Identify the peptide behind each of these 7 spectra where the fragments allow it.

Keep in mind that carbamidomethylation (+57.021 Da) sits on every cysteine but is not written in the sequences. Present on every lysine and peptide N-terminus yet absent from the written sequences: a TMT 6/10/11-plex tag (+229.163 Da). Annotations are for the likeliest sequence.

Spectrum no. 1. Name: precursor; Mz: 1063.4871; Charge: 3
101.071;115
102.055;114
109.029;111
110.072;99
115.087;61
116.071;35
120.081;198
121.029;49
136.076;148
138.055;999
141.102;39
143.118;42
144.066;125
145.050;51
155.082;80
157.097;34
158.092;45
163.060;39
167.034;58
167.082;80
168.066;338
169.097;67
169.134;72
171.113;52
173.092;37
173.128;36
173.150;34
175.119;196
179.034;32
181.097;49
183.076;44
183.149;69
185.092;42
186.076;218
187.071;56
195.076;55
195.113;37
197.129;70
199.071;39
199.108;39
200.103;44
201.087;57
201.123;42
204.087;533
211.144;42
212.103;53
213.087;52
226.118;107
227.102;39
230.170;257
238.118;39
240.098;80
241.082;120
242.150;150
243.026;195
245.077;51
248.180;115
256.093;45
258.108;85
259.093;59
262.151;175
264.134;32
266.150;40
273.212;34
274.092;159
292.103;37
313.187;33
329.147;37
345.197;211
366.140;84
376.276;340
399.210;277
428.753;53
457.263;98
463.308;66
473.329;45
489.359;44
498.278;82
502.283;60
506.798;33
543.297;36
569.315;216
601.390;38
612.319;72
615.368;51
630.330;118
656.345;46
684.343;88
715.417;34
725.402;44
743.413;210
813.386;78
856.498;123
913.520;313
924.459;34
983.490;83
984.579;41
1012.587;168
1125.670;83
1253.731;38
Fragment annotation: -
Leading candidate: no confident match

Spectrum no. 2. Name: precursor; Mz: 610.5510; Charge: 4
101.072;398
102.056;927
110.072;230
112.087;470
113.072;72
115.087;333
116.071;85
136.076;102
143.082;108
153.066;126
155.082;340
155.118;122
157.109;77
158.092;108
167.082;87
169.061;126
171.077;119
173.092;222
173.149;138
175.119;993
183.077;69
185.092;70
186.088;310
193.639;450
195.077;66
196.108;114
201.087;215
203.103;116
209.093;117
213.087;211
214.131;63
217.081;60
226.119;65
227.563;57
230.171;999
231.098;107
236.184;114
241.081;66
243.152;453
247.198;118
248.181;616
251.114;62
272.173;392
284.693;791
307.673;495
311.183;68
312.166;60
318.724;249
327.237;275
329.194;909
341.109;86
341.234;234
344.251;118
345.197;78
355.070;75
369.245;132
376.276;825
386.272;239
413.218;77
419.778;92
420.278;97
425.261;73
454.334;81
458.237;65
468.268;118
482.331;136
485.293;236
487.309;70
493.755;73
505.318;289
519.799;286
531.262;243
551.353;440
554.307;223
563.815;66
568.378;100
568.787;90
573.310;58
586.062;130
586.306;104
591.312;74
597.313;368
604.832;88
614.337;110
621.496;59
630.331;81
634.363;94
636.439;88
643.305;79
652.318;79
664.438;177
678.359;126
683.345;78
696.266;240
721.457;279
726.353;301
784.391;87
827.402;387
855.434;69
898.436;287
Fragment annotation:
immonium Q 101.072
immonium E 102.056
immonium R-NH3 112.087
y(1)-H2O+ 157.109
y(1)-NH3+ 158.092
y(1)+ 175.119
b(1)++ 193.639
intact tag 230.171
y(4)++ 243.152
y(2)+ 272.173
b(3)-H3PO4++ 284.693
y(5)++ 307.673
y(3)-H2O+ 311.183
y(3)-NH3+ 312.166
y(3)+ 329.194
b(4)-H3PO4++ 341.234
b(1)+ 386.272
y(8)++ 458.237
y(4)-NH3+ 468.268
b(2)-NH3+ 482.331
y(4)+ 485.293
y(9)++ 493.755
b(8)-H3PO4++ 519.799
b(3)-H3PO4+ 568.378
b(8)++ 568.787
precursor-H3PO4++++ 586.062
precursor-H3PO4++++ isotope 586.306
y(5)-NH3+ 597.313
y(5)+ 614.337
y(12)-H2O++ 643.305
y(12)++ 652.318
b(11)-H3PO4++ 678.359
y(6)-NH3+ 726.353
y(7)-NH3+ 827.402
y(8)-NH3+ 898.436
Leading candidate: RLS(ph)LGQGDSTEAATEERGPR
P(correct): 99%

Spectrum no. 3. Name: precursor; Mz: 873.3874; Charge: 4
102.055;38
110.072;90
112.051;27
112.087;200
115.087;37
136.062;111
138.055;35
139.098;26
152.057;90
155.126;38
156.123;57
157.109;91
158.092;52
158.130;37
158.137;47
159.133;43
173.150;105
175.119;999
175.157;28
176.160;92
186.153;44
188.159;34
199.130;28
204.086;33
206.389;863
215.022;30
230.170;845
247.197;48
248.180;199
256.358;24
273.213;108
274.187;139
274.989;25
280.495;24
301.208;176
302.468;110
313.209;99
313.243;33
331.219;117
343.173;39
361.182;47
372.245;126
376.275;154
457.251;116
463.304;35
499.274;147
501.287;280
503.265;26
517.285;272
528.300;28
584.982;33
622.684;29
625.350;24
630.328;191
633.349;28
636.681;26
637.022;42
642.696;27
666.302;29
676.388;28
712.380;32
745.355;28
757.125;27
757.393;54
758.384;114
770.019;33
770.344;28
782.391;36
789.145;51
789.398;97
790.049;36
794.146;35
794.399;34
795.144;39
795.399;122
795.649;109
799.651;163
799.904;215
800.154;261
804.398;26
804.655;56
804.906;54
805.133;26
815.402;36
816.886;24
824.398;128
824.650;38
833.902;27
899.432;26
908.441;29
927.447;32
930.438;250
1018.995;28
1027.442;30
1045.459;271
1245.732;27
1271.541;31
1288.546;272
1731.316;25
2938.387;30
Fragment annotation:
immonium E 102.055
immonium R-NH3 112.087
y(1)-H2O+ 157.109
y(1)-NH3+ 158.092
y(1)+ 175.119
intact tag 230.170
a(1)+ 273.213
b(1)+ 301.208
y(2)-H2O+ 313.209
y(2)+ 331.219
int(GER) 343.173
b(2)+ 372.245
y(4)-H2O+ 499.274
b(3)+ 501.287
y(4)+ 517.285
b(4)+ 630.328
b(5)+ 758.384
b(6)+ 815.402
b(7)+ 930.438
b(8)-H2O+ 1027.442
b(8)+ 1045.459
b(10)+ 1288.546
Leading candidate: AAEEQGDDQDS(ph)EKS(ph)KPAGS(ph)DGERR picked at isotope +1
P(correct): 99%

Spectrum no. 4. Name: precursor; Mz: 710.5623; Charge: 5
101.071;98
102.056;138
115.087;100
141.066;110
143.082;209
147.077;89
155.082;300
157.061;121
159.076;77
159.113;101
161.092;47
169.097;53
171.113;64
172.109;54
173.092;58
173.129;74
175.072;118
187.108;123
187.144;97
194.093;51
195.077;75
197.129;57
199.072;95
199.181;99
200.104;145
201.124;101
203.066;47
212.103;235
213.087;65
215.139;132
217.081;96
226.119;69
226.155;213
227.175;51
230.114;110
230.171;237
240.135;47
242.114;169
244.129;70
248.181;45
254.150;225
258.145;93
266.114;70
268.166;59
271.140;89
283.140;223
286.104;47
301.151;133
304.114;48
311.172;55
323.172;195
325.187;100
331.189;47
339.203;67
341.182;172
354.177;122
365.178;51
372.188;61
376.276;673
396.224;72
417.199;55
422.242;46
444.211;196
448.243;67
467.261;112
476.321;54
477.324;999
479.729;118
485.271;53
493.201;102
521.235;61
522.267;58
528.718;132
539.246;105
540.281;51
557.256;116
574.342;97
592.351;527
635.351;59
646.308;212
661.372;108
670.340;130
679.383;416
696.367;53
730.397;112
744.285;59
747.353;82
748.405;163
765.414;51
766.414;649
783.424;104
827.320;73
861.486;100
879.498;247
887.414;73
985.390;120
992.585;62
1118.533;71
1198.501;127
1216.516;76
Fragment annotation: -
Leading candidate: not identified

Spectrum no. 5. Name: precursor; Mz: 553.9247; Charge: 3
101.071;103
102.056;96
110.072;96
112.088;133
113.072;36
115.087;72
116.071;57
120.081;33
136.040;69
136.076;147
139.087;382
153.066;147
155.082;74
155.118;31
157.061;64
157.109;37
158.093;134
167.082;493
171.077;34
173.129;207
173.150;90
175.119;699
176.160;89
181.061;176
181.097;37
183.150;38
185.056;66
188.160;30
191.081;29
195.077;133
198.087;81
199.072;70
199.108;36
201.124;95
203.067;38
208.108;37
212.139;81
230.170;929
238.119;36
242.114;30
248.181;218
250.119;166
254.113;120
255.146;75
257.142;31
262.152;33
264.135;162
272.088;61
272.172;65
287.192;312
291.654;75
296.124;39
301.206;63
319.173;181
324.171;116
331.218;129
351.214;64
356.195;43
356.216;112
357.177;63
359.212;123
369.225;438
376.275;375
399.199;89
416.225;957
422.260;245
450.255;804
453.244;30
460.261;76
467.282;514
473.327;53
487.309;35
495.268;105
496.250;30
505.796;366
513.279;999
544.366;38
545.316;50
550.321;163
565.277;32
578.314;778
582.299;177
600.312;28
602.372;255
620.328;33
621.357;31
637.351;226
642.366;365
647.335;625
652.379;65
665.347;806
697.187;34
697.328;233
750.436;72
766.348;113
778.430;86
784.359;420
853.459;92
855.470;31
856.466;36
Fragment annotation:
immonium Q 101.071
immonium R-NH3 112.088
immonium Y 136.076
int(PG) 155.082
y(1)-H2O+ 157.109
y(1)-NH3+ 158.093
int(SL-CO) 173.129
y(1)+ 175.119
int(SD-H2O) 185.056
int(SL) 201.124
int(SD) 203.067
intact tag 230.170
int(PGS) 242.114
y(5)++ 257.142
y(2)+ 262.152
b(1)+ 287.192
y(6)-H3PO4++ 291.654
y(3)+ 319.173
y(4)-NH3+ 399.199
y(4)+ 416.225
a(2)+ 422.260
b(2)+ 450.255
y(5)-H2O+ 495.268
y(5)-NH3+ 496.250
y(5)+ 513.279
a(3)+ 550.321
b(3)+ 578.314
y(6)-H3PO4+ 582.299
a(4)+ 637.351
b(4)-H2O+ 647.335
b(4)+ 665.347
y(7)-H3PO4+ 697.328
a(5)+ 750.436
b(5)+ 778.430
y(8)-H3PO4+ 784.359
Leading candidate: GYQSLSDS(ph)PPGSR
P(correct): 98%

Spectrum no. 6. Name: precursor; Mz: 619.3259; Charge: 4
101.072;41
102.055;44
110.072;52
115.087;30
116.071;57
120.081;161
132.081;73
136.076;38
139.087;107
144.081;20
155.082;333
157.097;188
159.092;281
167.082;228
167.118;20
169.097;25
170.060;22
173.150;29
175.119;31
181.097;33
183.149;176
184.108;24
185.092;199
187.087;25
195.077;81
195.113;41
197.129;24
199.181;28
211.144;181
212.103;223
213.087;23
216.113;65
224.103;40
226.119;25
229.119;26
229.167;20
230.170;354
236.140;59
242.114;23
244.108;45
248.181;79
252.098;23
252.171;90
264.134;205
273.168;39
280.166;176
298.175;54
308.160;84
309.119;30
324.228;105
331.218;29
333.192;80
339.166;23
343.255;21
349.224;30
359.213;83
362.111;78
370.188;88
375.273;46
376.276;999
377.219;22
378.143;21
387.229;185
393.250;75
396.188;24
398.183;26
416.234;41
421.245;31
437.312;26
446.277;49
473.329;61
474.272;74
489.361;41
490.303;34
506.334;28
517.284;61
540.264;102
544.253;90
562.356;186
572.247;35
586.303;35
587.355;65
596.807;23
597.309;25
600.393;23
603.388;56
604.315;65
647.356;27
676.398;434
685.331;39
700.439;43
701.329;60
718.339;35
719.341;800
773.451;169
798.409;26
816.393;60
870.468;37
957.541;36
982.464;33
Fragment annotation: -
Leading candidate: no reliable match

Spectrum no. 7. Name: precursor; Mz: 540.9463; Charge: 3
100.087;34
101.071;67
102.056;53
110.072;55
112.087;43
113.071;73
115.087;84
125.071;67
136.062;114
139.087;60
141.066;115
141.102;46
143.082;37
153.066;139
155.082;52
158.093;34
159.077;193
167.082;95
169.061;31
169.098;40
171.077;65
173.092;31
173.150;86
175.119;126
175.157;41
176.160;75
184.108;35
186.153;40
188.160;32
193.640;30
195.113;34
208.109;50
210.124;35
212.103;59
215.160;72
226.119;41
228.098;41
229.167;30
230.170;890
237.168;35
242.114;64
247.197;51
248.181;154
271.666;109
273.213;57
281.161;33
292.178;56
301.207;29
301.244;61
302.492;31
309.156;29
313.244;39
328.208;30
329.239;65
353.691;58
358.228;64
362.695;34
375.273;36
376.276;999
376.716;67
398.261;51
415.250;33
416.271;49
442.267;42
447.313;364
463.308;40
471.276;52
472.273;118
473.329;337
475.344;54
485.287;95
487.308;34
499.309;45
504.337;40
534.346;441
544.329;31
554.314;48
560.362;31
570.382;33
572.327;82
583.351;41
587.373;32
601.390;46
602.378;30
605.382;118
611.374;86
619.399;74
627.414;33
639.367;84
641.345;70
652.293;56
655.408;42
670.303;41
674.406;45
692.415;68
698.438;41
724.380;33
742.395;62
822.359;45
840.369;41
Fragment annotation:
intact tag 230.170
a(1)+ 301.244
b(1)+ 329.239
y(1)+ 376.276
b(2)-H2O+ 398.261
b(2)+ 416.271
y(2)+ 447.313
y(3)+ 534.346
b(4)-H3PO4+ 572.327
y(4)-H2O+ 587.373
y(4)+ 605.382
b(4)-H2O+ 652.293
b(4)+ 670.303
y(5)-H2O+ 674.406
y(5)+ 692.415
b(6)-H2O+ 840.369
Leading candidate: VSS(ph)SSTASASAK
P(correct): 50%
Other possibilities: VS(ph)SSSTASASAK 25%; VSSS(ph)STASASAK 20%
Localization is not certain.

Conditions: The sample was prepared from Homo sapiens. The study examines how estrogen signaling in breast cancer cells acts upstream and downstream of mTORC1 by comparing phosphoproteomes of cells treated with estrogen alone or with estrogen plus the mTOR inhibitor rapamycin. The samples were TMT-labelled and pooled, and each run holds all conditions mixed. Instrument = Q Exactive.